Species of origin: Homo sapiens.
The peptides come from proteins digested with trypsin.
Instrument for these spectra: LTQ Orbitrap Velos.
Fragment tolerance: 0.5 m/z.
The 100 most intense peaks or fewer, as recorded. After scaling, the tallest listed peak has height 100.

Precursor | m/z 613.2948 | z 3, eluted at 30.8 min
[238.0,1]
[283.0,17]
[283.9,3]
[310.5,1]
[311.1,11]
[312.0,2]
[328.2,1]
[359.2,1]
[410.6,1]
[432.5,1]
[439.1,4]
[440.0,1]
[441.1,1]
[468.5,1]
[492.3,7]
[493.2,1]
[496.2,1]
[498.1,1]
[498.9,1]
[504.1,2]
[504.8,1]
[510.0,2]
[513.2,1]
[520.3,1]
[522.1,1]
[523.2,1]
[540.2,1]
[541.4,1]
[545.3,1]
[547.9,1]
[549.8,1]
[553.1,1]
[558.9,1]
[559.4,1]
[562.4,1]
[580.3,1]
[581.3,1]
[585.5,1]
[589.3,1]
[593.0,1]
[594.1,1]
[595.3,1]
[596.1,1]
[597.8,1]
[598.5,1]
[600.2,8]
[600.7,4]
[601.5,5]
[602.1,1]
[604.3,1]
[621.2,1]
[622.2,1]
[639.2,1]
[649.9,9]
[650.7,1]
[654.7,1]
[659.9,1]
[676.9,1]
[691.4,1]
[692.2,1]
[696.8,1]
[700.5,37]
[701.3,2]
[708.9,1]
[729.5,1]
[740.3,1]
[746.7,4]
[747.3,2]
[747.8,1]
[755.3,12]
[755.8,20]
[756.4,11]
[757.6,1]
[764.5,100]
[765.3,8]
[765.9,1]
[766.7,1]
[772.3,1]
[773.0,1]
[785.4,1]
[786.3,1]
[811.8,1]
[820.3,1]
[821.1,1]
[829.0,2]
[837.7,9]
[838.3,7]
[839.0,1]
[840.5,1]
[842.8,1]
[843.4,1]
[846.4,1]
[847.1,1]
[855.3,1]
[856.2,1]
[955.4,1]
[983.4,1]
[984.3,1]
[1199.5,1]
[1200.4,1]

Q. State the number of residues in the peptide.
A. It has 15 residues.

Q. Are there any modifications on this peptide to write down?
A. No modification to report.

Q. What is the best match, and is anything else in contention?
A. YFQTVTDYGKDLMEK (0.99)

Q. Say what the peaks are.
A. 283.0 -> a2; 311.1 -> b2; 439.1 -> b3; 440.0 -> b3 iso1; 492.3 -> y8^2+; 600.2 -> y10^2+; 649.9 -> y11^2+; 700.5 -> y12^2+; 755.3 -> y13-H2O^2+; 764.5 -> y13^2+

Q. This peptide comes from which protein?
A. Apolipoprotein A-II (APOA2, P02652), residues 37 to 51.

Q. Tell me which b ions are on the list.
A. b2 and b3.

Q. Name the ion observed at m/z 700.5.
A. At m/z 700.5 the ion is y12^2+, which denotes the last 12 residues (TVTDYGKDLMEK), charge 2+.

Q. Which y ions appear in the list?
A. y8, y10, y11, y12 and y13.